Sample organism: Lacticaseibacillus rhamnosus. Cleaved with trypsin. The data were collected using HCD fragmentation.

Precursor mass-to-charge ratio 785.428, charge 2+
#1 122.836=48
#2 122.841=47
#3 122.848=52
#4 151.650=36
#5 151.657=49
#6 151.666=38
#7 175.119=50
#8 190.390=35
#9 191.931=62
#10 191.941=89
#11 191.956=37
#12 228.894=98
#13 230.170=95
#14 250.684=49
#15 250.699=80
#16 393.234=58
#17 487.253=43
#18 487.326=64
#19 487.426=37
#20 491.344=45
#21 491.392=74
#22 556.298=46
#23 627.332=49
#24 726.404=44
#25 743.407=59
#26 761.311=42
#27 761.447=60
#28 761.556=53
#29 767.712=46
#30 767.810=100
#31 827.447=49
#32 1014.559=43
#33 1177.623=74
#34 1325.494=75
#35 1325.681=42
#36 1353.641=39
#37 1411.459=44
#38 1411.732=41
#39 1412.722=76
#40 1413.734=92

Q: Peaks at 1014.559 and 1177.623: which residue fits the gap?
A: The two peaks differ by 163.064; this matches tyrosine (Y), residue mass 163.063.

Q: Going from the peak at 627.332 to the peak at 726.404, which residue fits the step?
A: Observed 99.072, residue mass 99.068, matched to valine (V).

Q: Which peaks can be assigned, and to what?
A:
| m/z | ion |
|---|---|
| 175.119 | y1 |
| 230.170 | intact tag |
| 393.234 | b1 |
| 556.298 | b2 |
| 627.332 | b3 |
| 726.404 | b4 |
| 743.407 | y7 |
| 827.447 | b5 |
| 1014.559 | y10 |
| 1177.623 | y11 |

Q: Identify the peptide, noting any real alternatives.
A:
#1 [TMT6plex]-YYAVTPLGETAR (very high)

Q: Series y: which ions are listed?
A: y1, y7, y10 and y11.